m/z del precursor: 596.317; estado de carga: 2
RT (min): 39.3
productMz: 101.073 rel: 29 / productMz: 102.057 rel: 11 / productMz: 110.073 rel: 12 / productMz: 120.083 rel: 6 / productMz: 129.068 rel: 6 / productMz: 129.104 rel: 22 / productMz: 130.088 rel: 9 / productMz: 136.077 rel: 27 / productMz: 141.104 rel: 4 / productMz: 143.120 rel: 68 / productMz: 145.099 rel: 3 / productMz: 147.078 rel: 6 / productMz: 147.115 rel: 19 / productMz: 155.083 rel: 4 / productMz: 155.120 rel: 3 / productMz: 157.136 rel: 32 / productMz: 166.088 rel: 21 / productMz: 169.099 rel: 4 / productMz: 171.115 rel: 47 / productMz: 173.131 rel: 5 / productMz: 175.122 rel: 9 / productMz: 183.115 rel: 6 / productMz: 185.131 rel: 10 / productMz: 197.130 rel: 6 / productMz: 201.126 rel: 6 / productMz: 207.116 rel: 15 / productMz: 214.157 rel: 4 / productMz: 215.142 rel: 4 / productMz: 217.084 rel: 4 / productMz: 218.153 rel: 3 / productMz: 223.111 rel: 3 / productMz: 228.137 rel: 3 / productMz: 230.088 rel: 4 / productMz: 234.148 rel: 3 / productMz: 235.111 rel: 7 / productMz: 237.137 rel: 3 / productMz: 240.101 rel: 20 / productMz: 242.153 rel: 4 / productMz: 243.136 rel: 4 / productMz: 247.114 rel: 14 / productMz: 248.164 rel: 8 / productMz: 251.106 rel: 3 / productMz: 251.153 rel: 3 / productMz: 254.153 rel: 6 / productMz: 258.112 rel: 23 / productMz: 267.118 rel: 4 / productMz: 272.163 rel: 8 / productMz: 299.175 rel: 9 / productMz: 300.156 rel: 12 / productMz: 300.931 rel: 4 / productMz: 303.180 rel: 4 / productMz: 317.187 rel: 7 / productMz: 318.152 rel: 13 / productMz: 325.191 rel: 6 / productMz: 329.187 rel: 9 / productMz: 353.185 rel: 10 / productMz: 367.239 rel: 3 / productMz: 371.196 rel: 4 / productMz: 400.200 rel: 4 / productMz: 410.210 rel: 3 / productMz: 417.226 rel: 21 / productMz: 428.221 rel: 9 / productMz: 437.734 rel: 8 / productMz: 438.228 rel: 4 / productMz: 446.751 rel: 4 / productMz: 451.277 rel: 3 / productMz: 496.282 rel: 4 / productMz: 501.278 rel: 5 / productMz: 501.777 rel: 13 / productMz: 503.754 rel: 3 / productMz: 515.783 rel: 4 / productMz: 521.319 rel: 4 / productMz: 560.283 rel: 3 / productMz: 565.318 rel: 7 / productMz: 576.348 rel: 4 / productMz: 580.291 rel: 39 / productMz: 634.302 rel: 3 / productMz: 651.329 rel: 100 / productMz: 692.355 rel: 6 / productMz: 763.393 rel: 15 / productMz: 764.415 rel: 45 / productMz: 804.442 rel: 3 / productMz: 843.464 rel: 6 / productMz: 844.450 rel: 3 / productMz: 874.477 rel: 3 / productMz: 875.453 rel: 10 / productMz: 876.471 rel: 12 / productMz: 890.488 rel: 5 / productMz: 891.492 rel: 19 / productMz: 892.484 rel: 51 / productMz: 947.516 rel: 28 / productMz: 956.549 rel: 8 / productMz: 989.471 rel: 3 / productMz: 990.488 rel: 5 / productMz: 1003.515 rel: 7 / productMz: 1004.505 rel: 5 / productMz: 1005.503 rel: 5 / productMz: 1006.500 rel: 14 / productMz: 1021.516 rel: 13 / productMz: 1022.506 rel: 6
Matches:
1) GLEQIAYNQR (very strong, 99%)
Calculated mass: 1190.6044 Da
Cleavages seen: 8 of 9
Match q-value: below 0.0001
Residues whose order the peaks leave open: G1-L2
Ions assigned: imm(Q) at 101.073 | imm(E) at 102.057 | imm(Y) at 136.077 | a2+ at 143.120 | b2+ at 171.115 | y1+ at 175.122 | a3+ at 272.163 | b3+ at 300.156 | y2+ at 303.180 | int LEQ-H2O at 353.185 | int LEQ at 371.196 | y3-NH3+ at 400.200 | b4-H2O+ at 410.210 | y3+ at 417.226 | b4+ at 428.221 | y7-NH3++ at 438.228 | y4+ at 580.291 | y5-NH3+ at 634.302 | y5+ at 651.329 | y6+ at 764.415 | y7-NH3+ at 875.453 | y7+ at 892.484 | y8-H2O+ at 1003.515 | y8-NH3+ at 1004.505 | y8-NH3+ 13C at 1005.503 | y8+ at 1021.516
Probably co-isolated: VM(+15.99)ALASDLETK/2 at m/z 597.32, with y1+ at 147.115 | b2+ at 247.114 | y2+ at 248.164 | b3+ at 318.152 | y6+ at 692.355 | y7+ at 763.393 | y9+ at 947.516

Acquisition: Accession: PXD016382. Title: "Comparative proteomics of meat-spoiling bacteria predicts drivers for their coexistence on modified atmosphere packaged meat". The sample: material: bacterial cells; medium: meat simulation medium; time: exponential growth phase. Proteins were subjected to digestion with trypsin. Which instrument and fragmentation? Q Exactive HF-X and HCD.